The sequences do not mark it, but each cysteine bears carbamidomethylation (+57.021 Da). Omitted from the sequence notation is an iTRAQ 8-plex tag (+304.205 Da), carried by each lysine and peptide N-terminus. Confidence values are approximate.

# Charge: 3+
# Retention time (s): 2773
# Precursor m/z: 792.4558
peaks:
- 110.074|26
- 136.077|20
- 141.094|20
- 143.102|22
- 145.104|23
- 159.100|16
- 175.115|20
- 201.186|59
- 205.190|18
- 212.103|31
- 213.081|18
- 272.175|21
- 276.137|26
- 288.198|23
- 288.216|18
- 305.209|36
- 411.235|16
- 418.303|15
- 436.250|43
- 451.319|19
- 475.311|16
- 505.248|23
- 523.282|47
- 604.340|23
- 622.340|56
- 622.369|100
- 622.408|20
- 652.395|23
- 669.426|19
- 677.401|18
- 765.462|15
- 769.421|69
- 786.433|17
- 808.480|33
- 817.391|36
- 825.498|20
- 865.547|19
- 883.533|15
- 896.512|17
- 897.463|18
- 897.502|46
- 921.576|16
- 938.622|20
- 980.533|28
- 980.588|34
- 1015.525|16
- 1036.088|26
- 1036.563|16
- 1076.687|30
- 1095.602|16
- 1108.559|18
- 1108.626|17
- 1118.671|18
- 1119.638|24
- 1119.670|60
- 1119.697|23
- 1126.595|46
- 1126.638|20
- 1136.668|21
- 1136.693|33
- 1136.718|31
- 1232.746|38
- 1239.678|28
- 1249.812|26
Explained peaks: y2 +PR (272.175) | y6 (669.426) | y8 +GV (825.498) | y11 +PTL (1136.693) | b1 +M (436.250) | b2 +S (523.282) | b4 +VF (769.421) | b7 +QTQ (1126.595) | b8 +L (1239.678) | y6-NH3 (652.395) | y8-NH3 (808.480) | y9-NH3 (921.576) | y11-H2O (1118.671) | y11-NH3 (1119.670) | y12-NH3 (1232.746) | b3-H2O (604.340) | b6-H2O (980.533) | b7-H2O (1108.559)
Possible sequences: {"MSVFQTQLPTLGVGALRPR": 0.90}
Molecular formula: C99[13C]7H179N30[15N]O28S
Intensity explained: 33%
Cleavages seen: 8 of 18
Protein: SEC24 homolog A, COPII coat complex component (SEC24A, A0ABI7ZL66)
Location: 640-658
Organism: Felis catus

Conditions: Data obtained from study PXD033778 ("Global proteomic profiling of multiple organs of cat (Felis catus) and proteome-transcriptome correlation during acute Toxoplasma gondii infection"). Organism: Felis catus. Sample conditions: time: 7 days post-infection. Cleavage enzyme: trypsin. Measurements were performed with TripleTOF 5600 as the instrument.